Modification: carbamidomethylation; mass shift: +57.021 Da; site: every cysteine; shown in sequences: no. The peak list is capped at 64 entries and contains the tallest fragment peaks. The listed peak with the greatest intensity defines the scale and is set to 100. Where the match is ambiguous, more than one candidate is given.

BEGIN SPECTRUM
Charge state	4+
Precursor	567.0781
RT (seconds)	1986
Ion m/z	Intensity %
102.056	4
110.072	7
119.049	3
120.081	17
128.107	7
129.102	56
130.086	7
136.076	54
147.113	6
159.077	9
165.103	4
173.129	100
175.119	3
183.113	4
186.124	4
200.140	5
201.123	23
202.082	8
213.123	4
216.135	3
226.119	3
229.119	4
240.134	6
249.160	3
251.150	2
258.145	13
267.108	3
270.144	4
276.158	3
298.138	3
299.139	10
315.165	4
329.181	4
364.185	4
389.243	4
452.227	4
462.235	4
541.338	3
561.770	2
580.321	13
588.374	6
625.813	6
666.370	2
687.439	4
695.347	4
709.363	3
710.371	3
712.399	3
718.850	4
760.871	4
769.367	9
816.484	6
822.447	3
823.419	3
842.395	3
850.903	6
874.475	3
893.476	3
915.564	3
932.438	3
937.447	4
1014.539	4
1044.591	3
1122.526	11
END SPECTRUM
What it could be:
1. ISNLKEHLASKEVEVAKLEK | 99%
Molecular formula: C100H173N27O32; Precursor error: +4.1 ppm; Source protein: Ankycorbin (RAI14, Q9P0K7); Taxon: Homo sapiens; Precursor neutral mass: 2264.283 Da
Labelled peaks:
| m/z | ion |
|---|---|
| 147.113 | y1 |
| 276.158 | y2 |
| 389.243 | y3 |
| 588.374 | y5 |
| 687.439 | y6 |
| 816.484 | y7 |
| 915.564 | y8 |
| 1044.591 | y9 |
| 201.123 | b2 |
| 315.165 | b3 |
| 822.447 | b7 |
| 129.102 | y1-H2O |
| 130.086 | y1-NH3 |
| 258.145 | y2-H2O |
| 183.113 | b2-H2O |
| 298.138 | b3-NH3 |
| 173.129 | a2 |
| 102.056 | immonium E |
| 110.072 | immonium H |
Further peaks fit a co-eluting peptide: SISLYYTGEKGQNQDYRGGK (4+, m/z 566.78): y5 580.321, y6 695.347, y8 937.447, y10 1122.526

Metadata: The material is from Homo sapiens. Conditions of this sample: material: primary fibroblasts; treatment: untreated control; extract: nuclear protein fraction; method: LC-MS/MS Q Exactive, data-dependent, label-free. Protein cleavage by trypsin. The data were collected using HCD fragmentation.